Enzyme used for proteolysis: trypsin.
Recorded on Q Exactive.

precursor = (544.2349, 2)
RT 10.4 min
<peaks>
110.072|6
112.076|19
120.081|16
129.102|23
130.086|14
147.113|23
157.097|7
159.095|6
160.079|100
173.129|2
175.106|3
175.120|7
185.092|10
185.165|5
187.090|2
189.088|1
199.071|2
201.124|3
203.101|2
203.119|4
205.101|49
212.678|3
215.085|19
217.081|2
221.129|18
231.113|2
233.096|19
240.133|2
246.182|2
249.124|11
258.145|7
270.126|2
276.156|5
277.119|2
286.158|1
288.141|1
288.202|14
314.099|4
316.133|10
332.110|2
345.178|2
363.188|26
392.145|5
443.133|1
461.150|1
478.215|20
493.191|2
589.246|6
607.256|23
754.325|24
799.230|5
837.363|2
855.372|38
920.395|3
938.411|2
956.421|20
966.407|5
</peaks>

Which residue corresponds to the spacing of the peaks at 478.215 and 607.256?
Subtraction gives 129.041, which matches the residue mass of glutamate (E) (129.043).

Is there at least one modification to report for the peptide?
None.

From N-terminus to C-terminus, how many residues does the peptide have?
Residues: 9.

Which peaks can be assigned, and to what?
147.113 -> y(1) +K, 276.156 -> y(2) +E, 363.188 -> y(3) +S, 478.215 -> y(4) +D, 607.256 -> y(5) +E, 754.325 -> y(6) +F, 855.372 -> y(7) +T, 956.421 -> y(8) +T, 233.096 -> b(2) +MT, 129.102 -> y(1)-H2O, 130.086 -> y(1)-NH3, 258.145 -> y(2)-H2O, 345.178 -> y(3)-H2O, 589.246 -> y(5)-H2O, 837.363 -> y(7)-H2O, 938.411 -> y(8)-H2O, 215.085 -> b(2)-H2O, 316.133 -> b(3)-H2O, 205.101 -> a(2), 185.092 -> int. TT-H2O, 189.088 -> int. SE-CO, 199.071 -> int. SE-H2O, 203.101 -> int. TT, 217.081 -> int. SE, 221.129 -> int. TF-CO, 231.113 -> int. TF-H2O, 249.124 -> int. TF, 277.119 -> int. FE, 314.099 -> int. EDS-H2O, 332.110 -> int. EDS, 392.145 -> int. FED, 461.150 -> int. EDSE, 493.191 -> int. TFED, 120.081 -> immonium F

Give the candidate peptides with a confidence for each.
{"MTTFEDSEK": 0.99}

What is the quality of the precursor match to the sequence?
Calc. m/z 544.2342, error +1.2 ppm.